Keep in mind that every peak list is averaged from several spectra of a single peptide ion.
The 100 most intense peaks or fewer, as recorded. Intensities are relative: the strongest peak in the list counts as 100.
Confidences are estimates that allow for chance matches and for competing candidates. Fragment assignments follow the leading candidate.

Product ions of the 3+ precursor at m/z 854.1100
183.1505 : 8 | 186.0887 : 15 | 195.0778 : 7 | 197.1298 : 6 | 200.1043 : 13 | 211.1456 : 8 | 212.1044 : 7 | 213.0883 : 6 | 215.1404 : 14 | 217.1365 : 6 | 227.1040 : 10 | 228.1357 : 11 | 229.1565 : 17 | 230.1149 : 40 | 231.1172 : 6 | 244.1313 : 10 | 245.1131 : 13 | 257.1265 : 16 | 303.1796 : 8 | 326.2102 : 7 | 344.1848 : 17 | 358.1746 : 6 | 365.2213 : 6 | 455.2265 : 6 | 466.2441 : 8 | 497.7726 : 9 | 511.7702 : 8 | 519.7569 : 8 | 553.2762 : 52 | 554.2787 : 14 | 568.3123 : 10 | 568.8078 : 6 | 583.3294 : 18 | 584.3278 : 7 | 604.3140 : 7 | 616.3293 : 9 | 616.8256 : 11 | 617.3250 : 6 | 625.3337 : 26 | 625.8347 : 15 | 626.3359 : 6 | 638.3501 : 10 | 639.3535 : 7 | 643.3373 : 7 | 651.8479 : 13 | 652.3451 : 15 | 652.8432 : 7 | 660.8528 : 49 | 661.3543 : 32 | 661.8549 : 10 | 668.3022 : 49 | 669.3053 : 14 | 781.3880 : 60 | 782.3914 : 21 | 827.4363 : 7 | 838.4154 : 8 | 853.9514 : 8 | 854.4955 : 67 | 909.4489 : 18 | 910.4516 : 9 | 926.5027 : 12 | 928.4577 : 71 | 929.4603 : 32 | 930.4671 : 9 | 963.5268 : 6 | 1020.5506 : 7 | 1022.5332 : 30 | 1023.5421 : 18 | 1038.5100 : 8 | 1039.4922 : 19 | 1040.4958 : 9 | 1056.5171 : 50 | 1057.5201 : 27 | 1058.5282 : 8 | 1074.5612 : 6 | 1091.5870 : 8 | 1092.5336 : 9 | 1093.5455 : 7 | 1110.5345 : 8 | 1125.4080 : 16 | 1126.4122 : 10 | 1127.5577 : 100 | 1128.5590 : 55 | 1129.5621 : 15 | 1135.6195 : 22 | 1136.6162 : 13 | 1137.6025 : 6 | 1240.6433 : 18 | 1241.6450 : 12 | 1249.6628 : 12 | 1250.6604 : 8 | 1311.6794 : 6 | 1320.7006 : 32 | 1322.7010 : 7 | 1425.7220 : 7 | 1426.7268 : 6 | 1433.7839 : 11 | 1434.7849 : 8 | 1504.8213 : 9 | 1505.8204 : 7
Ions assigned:
303.18: y2 +QR
466.24: y3 +Y
553.28: y4 +S
668.30: y5 +D
781.39: y6 +I
928.46: y7 +F
1056.52: y8 +Q
1127.56: y9 +A
1240.64: y10 +I
1311.68: y11 +A
1425.72: y12 +N
230.11: b2 +TQ
358.17: b3 +Q
838.42: b7
909.45: b8 +A
455.23: b8++
1022.53: b9 +L
511.77: b9++
1135.62: b10 +L
568.31: b10++
1249.66: b11 +N
625.33: b11++
1320.70: b12 +A
660.85: b12++
1433.78: b13 +I
1504.82: b14 +A
1038.51: y8-H2O
1039.49: y8-NH3
519.76: y8-H2O++
1110.53: y9-NH3
212.10: b2-H2O
213.09: b2-NH3
616.33: b11-H2O++
616.83: b11-NH3++
651.85: b12-H2O++
652.35: b12-NH3++
186.09: int NA
197.13: int TL-H2O
200.10: int AQ
215.14: int TL
228.14: int LN
257.13: int QQ
344.18: int TLE
231.12: b2 M+1
554.28: y4 M+1
568.81: b10++ M+1
617.33: b11-NH3++ M+1
625.83: b11++ M+1
626.34: b11++ M+2
652.84: b12-NH3++ M+1
661.35: b12++ M+1
661.85: b12++ M+2
669.31: y5 M+1
782.39: y6 M+1
910.45: b8 M+1
929.46: y7 M+1
930.47: y7 M+2
1023.54: b9 M+1
1040.50: y8-NH3 M+1
1057.52: y8 M+1
1058.53: y8 M+2
1128.56: y9 M+1
1129.56: y9 M+2
1136.62: b10 M+1
1137.60: b10 M+2
1241.65: y10 M+1
1250.66: b11 M+1
1426.73: y12 M+1
1434.78: b13 M+1
1505.82: b14 M+1
Sequences that fit:
* TQQTLEHALLNAIAQFIDSYQR, secure
Modified residues: none | Share of listed intensity explained: 80% | Cleavages seen: 16 of 21 | Protein's organism: Escherichia coli | Order not shown by the fragments: T1-Q2, T4-H7, Q21-R22

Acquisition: The sample was taken from Escherichia coli. Fragmentation = HCD.